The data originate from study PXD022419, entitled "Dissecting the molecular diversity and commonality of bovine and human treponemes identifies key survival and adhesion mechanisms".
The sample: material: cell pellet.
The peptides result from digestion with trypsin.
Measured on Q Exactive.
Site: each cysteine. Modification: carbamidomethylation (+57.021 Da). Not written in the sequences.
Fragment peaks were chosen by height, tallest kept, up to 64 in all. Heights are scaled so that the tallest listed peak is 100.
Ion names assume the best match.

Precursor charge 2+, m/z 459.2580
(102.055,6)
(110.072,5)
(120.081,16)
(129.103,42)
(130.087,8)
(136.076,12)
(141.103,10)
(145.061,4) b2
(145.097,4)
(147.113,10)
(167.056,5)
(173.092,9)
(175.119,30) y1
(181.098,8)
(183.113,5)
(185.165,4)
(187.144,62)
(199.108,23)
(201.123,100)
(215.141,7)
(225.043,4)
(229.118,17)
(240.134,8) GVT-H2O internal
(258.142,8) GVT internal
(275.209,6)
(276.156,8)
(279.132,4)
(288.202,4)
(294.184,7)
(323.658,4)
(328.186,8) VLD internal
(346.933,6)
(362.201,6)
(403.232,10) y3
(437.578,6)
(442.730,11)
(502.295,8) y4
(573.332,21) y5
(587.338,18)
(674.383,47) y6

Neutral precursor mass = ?
Neutral mass: 916.501 Da; formula: (m/z − 1.00728) × 2.

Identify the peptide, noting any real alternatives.
SGVTAVLDR
How sure: near certain, 99%